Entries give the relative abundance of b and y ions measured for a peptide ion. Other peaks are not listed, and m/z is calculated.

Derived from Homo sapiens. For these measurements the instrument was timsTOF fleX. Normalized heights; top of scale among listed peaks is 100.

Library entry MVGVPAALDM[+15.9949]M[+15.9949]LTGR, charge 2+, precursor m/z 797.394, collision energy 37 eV
855.370 | 50 <y7>
968.454 | 26 <y8>
1039.491 | 66 <y9>
1110.528 | 69 <y10>
1207.581 | 100 <y11>

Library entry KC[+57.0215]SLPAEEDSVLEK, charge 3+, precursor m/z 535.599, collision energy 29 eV
458.216 | 84 <b8++>
786.381 | 100 <b7>
915.424 | 50 <b8>
948.452 | 92 <y8>
1019.489 | 52 <y9>

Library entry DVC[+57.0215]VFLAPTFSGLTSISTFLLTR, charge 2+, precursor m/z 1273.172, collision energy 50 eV
621.270 | 100 <b5>
805.391 | 53 <b7>
837.483 | 36 <y7>
902.444 | 28 <b8>
950.567 | 64 <y8>
1037.599 | 53 <y9>

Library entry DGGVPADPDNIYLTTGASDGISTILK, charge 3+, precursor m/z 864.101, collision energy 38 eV
846.493 | 52 <y8>
933.525 | 100 <y9>
938.385 | 68 <b10>
1004.562 | 36 <y10>
1061.584 | 21 <y11>

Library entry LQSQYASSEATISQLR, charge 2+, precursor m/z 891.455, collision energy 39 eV
865.405 | 15 <b8>
917.505 | 49 <y8>
994.448 | 27 <b9>
1004.537 | 33 <y9>
1065.485 | 100 <b10>
1091.569 | 53 <y10>
1162.606 | 14 <y11>
1166.532 | 44 <b11>

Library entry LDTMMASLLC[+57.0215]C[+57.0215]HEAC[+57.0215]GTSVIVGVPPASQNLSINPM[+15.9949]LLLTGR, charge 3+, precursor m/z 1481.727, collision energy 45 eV
672.389 | 53 <y12++>
916.528 | 68 <y8>
969.527 | 96 <y18++>
1030.571 | 68 <y9>
1047.572 | 69 <y20++>
1069.446 | 100 <b19++>
1097.107 | 56 <y21++>
1125.988 | 12 <b20++>
1230.688 | 32 <y11>

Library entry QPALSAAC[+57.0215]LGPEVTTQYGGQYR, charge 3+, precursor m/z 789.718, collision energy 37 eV
743.347 | 15 <y6>
864.904 | 22 <y15++>
871.406 | 31 <y7>
912.461 | 6 <b9>
969.482 | 74 <b10>
972.453 | 100 <y8>
979.457 | 17 <y18++>
1073.501 | 26 <y9>
1195.578 | 24 <b12>

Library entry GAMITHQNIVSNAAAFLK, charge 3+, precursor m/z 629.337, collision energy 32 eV
739.356 | 68 <b7>
813.906 | 100 <b16++>
821.452 | 52 <y8>
853.398 | 39 <b8>
879.472 | 59 <y16++>
920.520 | 27 <y9>
966.483 | 88 <b9>
1033.604 | 13 <y10>
1065.551 | 29 <b10>
1152.583 | 50 <b11>

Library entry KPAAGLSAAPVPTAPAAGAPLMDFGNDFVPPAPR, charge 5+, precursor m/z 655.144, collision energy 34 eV
864.494 | 31 <b10>
963.562 | 100 <b11>
1012.521 | 13 <y9>
1069.542 | 59 <y10>
1232.700 | 67 <b14>

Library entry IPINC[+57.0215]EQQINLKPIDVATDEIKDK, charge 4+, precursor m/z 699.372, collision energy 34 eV
567.288 | 17 <y10++>
727.344 | 52 <b6>
848.436 | 18 <y7>
855.403 | 17 <b7>
888.969 | 73 <b15++>
906.509 | 85 <y16++>
919.473 | 91 <y8>
974.022 | 100 <b17++>
983.461 | 38 <b8>
1018.542 | 59 <y9>
1082.059 | 73 <b19++>
1096.546 | 62 <b9>
1099.089 | 82 <y19++>
1146.581 | 67 <b20++>